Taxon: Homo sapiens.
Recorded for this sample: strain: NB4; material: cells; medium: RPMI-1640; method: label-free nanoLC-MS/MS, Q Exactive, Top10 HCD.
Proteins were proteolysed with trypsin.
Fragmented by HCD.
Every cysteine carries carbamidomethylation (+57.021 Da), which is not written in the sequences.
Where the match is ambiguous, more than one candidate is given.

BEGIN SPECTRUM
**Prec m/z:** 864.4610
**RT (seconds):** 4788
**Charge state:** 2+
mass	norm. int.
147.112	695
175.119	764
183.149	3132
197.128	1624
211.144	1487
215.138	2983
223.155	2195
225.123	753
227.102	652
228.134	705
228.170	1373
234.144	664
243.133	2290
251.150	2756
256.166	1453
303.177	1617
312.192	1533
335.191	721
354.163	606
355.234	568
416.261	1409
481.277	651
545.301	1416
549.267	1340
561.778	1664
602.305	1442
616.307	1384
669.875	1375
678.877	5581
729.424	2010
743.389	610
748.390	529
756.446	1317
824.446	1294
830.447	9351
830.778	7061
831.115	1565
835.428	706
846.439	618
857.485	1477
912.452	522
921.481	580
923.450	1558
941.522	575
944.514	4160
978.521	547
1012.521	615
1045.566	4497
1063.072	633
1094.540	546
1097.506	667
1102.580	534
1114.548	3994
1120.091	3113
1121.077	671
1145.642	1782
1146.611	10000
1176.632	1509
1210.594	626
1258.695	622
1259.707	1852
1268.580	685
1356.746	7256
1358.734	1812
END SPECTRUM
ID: ELEPITTSQALQ(deam)IAGR (secure, 99%)
Modifications: deamidation on Q12
Error: -1.6 ppm
Explained intensity: 48%
Protein: ATP-dependent RNA helicase SUPV3L1, mitochondrial (SUPV3L1, Q8IYB8)
Location: 455-470
Order not fixed by the main ion series: E1-L2, A10-L11, A14-G15
Ion assignments: y1+ at 175.119; PI-CO internal at 183.149; PI internal at 211.144; a2+ at 215.138; b2-H2O+ at 225.123; EP internal at 227.102; b2+ at 243.133; y3+ at 303.177; PIT internal at 312.192; b3-H2O+ at 354.163; y4+ at 416.261; y5+ at 545.301; y13-H2O++ at 669.875; y13++ at 678.877; y7+ at 729.424; y14++ at 743.389; y8+ at 857.485; y9+ at 944.514; y10+ at 1045.566; y11+ at 1146.611; y12+ at 1259.707; y13+ at 1356.746